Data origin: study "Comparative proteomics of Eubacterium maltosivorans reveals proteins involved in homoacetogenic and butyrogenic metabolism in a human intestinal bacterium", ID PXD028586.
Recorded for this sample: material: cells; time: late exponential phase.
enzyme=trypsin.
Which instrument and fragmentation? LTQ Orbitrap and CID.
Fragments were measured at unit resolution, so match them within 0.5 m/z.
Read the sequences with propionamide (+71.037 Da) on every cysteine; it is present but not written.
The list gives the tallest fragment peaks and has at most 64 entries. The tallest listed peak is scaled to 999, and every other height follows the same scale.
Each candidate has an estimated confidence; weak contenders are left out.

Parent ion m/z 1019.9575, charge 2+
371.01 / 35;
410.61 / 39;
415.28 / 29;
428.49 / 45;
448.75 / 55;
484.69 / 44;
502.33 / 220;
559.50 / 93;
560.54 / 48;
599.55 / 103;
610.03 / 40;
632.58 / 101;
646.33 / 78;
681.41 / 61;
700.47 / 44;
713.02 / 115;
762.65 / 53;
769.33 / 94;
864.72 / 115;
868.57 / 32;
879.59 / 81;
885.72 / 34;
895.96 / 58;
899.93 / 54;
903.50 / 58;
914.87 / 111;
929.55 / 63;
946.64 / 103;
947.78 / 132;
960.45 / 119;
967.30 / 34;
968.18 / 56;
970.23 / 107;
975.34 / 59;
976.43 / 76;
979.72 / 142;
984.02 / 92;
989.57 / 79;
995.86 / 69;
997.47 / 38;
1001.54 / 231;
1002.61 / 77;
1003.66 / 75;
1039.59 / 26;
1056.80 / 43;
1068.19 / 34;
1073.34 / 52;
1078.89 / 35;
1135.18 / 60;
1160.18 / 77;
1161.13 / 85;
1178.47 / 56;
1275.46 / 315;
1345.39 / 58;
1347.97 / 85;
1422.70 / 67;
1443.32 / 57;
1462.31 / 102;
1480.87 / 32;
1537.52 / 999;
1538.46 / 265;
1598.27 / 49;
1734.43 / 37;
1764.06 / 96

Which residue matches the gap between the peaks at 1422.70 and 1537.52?
It works out to 114.82, which fits aspartate (D) (residue mass 115.03).

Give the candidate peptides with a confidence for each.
{"MGRVDEGNTLSDFDPEEK": 0.99}

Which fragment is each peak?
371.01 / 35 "none";
410.61 / 39 "none";
415.28 / 29 "none";
428.49 / 45 "none";
448.75 / 55 "none";
484.69 / 44 "none";
502.33 / 220 "y4";
559.50 / 93 "b5";
560.54 / 48 "none";
599.55 / 103 "none";
610.03 / 40 "none";
632.58 / 101 "none";
646.33 / 78 "none";
681.41 / 61 "none";
700.47 / 44 "none";
713.02 / 115 "none";
762.65 / 53 "none";
769.33 / 94 "b14++";
864.72 / 115 "none";
868.57 / 32 "none";
879.59 / 81 "y7";
885.72 / 34 "none";
895.96 / 58 "none";
899.93 / 54 "none";
903.50 / 58 "none";
914.87 / 111 "none";
929.55 / 63 "none";
946.64 / 103 "none";
947.78 / 132 "none";
960.45 / 119 "b9";
967.30 / 34 "none";
968.18 / 56 "none";
970.23 / 107 "none";
975.34 / 59 "none";
976.43 / 76 "none";
979.72 / 142 "none";
984.02 / 92 "none";
989.57 / 79 "none";
995.86 / 69 "none";
997.47 / 38 "none";
1001.54 / 231 "none";
1002.61 / 77 "none";
1003.66 / 75 "none";
1039.59 / 26 "none";
1056.80 / 43 "none";
1068.19 / 34 "none";
1073.34 / 52 "none";
1078.89 / 35 "none";
1135.18 / 60 "none";
1160.18 / 77 "none";
1161.13 / 85 "none";
1178.47 / 56 "none";
1275.46 / 315 "b12";
1345.39 / 58 "none";
1347.97 / 85 "none";
1422.70 / 67 "b13";
1443.32 / 57 "none";
1462.31 / 102 "none";
1480.87 / 32 "y13";
1537.52 / 999 "b14";
1538.46 / 265 "b14 isotope";
1598.27 / 49 "none";
1734.43 / 37 "none";
1764.06 / 96 "b16"

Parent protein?
Elongation factor G (fusA, A0A4P9CBN8), residues 39 to 56.

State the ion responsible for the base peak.
m/z 1537.52 = b14; the first 14 residues (MGRVDEGNTLSDFD), charge 1+.

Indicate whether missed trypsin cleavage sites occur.
Missed after R3; count 1.

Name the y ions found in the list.
y4, y7 and y13.